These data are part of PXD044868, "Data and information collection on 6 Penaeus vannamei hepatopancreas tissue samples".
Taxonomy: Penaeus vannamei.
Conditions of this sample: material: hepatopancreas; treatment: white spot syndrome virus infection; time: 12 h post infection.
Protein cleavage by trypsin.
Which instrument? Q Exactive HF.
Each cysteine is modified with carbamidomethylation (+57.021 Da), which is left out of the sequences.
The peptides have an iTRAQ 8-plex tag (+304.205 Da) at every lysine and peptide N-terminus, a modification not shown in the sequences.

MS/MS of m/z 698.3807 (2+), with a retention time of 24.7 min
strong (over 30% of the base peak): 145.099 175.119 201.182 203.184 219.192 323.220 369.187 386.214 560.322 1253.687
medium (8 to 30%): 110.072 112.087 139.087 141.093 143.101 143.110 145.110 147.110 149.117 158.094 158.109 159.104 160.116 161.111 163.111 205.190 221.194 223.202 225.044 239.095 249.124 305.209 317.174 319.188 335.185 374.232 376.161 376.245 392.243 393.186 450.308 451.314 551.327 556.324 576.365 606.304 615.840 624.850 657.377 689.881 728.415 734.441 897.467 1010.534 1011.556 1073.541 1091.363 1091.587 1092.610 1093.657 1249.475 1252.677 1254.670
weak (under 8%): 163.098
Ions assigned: y1 (175.119) | y3 (386.214) | y3-NH3 (369.187) | b7 (1010.534) | y6 (657.377) | imm. R-NH3 (112.087) | b6 (897.467) | y5 (556.324) | y7 (728.415) | prec-NH3(2+) (689.881) | y1-NH3 (158.094)
Potential peptides:
1. FESATGIPNR, probability 0.50
2. FESATGLPNR, probability 0.50
Observed mass: 1394.747 Da